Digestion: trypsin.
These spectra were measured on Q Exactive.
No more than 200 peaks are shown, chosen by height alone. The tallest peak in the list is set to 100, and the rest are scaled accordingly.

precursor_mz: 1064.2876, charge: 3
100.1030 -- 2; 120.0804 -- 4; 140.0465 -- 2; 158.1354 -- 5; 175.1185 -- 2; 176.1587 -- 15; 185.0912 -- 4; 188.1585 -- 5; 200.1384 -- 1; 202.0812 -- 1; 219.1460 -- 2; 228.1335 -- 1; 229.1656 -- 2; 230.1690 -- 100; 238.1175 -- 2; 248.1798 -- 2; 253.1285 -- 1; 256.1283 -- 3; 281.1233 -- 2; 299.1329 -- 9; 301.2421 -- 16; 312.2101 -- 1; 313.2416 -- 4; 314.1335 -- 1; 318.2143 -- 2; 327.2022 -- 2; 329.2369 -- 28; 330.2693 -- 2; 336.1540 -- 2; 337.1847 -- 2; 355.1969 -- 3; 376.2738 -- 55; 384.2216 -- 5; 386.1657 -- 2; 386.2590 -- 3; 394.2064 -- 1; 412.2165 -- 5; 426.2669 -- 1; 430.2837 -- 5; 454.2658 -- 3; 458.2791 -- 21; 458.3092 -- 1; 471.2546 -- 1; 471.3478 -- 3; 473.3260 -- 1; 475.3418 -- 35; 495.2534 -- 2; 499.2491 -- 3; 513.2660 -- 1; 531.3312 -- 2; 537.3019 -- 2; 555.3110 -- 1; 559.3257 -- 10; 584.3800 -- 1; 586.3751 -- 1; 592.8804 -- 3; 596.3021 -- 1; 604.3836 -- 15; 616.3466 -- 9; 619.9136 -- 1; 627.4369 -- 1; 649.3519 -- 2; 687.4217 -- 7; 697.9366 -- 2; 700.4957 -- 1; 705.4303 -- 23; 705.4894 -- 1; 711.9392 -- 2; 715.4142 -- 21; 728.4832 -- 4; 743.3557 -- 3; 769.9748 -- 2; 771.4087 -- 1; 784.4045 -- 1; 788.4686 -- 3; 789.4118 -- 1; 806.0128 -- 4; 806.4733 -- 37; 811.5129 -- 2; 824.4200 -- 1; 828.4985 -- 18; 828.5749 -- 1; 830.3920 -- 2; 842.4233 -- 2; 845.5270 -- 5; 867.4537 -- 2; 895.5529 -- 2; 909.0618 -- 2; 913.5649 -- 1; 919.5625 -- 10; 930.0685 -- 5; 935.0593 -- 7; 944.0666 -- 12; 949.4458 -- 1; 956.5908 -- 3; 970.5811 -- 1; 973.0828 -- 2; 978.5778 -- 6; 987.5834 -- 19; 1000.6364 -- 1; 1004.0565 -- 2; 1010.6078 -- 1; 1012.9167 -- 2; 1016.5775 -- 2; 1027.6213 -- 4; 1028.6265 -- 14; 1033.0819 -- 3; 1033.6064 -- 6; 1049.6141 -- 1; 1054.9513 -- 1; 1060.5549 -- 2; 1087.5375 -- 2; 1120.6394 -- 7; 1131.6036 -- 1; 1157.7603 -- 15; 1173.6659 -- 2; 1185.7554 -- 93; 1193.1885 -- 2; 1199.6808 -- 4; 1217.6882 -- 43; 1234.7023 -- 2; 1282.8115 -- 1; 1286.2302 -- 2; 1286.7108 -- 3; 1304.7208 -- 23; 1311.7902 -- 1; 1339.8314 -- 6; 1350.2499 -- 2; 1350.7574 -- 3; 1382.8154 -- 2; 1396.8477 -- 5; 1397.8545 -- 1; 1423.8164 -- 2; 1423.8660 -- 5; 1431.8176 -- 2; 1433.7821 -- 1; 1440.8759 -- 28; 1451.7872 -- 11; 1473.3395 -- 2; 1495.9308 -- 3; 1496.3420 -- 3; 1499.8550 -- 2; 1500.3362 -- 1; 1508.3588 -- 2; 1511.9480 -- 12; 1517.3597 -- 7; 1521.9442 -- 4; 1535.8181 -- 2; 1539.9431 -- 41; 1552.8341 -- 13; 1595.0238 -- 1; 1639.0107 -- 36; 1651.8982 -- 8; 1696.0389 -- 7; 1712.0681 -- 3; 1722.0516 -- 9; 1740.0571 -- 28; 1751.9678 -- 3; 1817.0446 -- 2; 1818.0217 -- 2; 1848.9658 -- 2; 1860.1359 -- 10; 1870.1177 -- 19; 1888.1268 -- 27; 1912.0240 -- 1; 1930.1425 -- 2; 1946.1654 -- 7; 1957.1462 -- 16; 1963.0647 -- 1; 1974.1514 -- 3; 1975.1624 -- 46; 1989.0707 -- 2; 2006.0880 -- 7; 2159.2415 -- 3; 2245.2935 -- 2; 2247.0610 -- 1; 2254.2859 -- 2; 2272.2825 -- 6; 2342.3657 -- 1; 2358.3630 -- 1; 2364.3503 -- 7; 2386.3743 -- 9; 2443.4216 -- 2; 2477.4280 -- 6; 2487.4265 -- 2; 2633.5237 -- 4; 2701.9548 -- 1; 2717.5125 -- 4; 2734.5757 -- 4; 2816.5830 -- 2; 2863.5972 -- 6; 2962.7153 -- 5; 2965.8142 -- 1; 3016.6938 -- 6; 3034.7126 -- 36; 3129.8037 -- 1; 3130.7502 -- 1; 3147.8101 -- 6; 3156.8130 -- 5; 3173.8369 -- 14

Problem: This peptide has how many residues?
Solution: Peptide length = 24 residues.

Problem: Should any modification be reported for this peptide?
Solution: Yes, the peptide is modified: a TMT 6/10/11-plex tag on the N-terminus, a TMT 6/10/11-plex tag on K7 and a TMT 6/10/11-plex tag on K24.

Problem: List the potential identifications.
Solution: [TMT6plex]-VETGVLK[TMT6plex]PGTVVTFSPSNITTEVK[TMT6plex] [secure, 99%]

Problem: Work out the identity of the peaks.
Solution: 376.2738: y1, 475.3418: y2, 604.3836: y3, 705.4303: y4, 806.4733: y5, 919.5625: y6, 1033.6064: y7, 1120.6394: y8, 1217.6882: y9, 1304.7208: y10, 1451.7872: y11, 1552.8341: y12, 1651.8982: y13, 2006.0880: y17, 1431.8176: y23++, 329.2369: b1, 458.2791: b2, 559.3257: b3, 616.3466: b4, 715.4142: b5, 828.4985: b6, 1185.7554: b7, 1282.8115: b8, 1339.8314: b9, 1440.8759: b10, 1539.9431: b11, 1639.0107: b12, 1740.0571: b13, 944.0666: b14++, 1974.1514: b15, 987.5834: b15++, 2272.2825: b18, 1193.1885: b19++, 586.3751: y3-H2O, 687.4217: y4-H2O, 788.4686: y5-H2O, 1016.5775: y7-NH3, 1199.6808: y9-H2O, 1286.7108: y10-H2O, 1433.7821: y11-H2O, 1535.8181: y12-NH3, 1989.0707: y17-NH3, 1173.6659: y18-NH3++, 584.3800: b7-H2O++, 711.9392: b10-H2O++, 1521.9442: b11-H2O, 1722.0516: b13-H2O, 935.0593: b14-H2O++, 1957.1462: b15-NH3, 978.5778: b15-H2O++, 2254.2859: b18-H2O, 1234.7023: b20-H2O++, 1350.2499: b22-NH3++, 301.2421: a1, 430.2837: a2, 531.3312: a3, 1157.7603: a7, 1511.9480: a11, 1712.0681: a13, 1946.1654: a15, 185.0912: internal SP, 200.1384: internal NI-CO, 202.0812: internal SN, 228.1335: internal NI, 238.1175: internal PGT-H2O, 256.1283: internal PGT, 281.1233: internal PSN-H2O, 299.1329: internal PSN, 336.1540: internal TFS, 355.1969: internal PGTV, 386.1657: internal SPSN, 412.2165: internal PSNI, 454.2658: internal PGTVV, 471.3478: internal LK[TMT6plex], 513.2660: internal PSNIT, 555.3110: internal PGTVVT, 627.4369: internal GVLK[TMT6plex], 120.0804: Imm-F, 230.1690: cleaved tag, 1350.7574: b22-NH3++ isotope

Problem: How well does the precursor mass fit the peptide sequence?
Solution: The error is -1.9 ppm relative to the theoretical m/z of 1064.2896.

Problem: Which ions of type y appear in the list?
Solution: y1, y2, y3, y4, y5, y6, y7, y8, y9, y10, y11, y12, y13, y17 and y23.